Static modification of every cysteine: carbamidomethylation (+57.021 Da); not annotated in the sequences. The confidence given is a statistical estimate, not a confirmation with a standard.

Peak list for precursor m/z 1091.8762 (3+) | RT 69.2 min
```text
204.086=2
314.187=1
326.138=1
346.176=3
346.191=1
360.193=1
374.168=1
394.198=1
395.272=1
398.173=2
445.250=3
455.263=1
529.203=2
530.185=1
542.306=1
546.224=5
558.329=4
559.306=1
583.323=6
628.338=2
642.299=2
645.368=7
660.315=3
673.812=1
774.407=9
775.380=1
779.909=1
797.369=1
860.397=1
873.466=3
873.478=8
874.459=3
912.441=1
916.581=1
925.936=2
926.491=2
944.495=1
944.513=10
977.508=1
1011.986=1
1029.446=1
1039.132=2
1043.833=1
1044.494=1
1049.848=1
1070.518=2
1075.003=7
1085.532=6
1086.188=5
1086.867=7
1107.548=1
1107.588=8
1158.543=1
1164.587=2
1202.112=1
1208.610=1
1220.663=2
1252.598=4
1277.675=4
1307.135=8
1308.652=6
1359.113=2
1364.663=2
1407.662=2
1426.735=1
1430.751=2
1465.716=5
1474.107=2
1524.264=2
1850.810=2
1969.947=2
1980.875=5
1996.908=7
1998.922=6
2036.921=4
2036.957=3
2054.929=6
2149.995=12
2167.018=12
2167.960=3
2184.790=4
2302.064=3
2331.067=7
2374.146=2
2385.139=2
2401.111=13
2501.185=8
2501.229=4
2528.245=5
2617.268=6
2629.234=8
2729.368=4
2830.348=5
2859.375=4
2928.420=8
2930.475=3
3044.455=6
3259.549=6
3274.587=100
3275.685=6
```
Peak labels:
m/z 2401.111: b21
m/z 2149.995: b19-NH3
m/z 2167.018: b19
m/z 944.513: y9
m/z 774.407: y7
m/z 1107.588: y10
m/z 2928.420: b26
m/z 2629.234: b23
m/z 873.478: y8
m/z 1996.908: b17
m/z 1075.003: b19-H2O(2+)
m/z 645.368: y6
m/z 3044.455: y27
m/z 2528.245: y22
m/z 1465.716: y26(2+)
m/z 1086.188: precursor-NH3(3+)
m/z 546.224: b5
m/z 2859.375: y25
m/z 558.329: y5
m/z 2036.921: b18-NH3
m/z 1277.675: y12
m/z 2930.475: y26
m/z 445.250: y4
m/z 398.173: b4-NH3
m/z 628.338: y6-NH3
m/z 1220.663: y11
m/z 926.491: y9-H2O
m/z 642.299: b6-NH3
m/z 1364.663: y24(2+)
m/z 529.203: b5-NH3
m/z 314.187: y6-H2O(2+)
m/z 860.397: b8
Interpretation: QTNAMISNSFIHTFQEFGIYAVESIVNGR - very strong, 99%
Calculated mass: 3272.5924 Da
Bonds covered: 16 of 28
Organism: Chryseobacterium nematophagum
Neutral mass: 3272.607 Da

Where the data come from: Derived from Chryseobacterium nematophagum. The sample: material: culture supernatant (secreted proteins); genotype: wild type; time: overnight culture; extract: TCA precipitation. The digestion used trypsin. The mass spectrometer used for acquisition was timsTOF HT.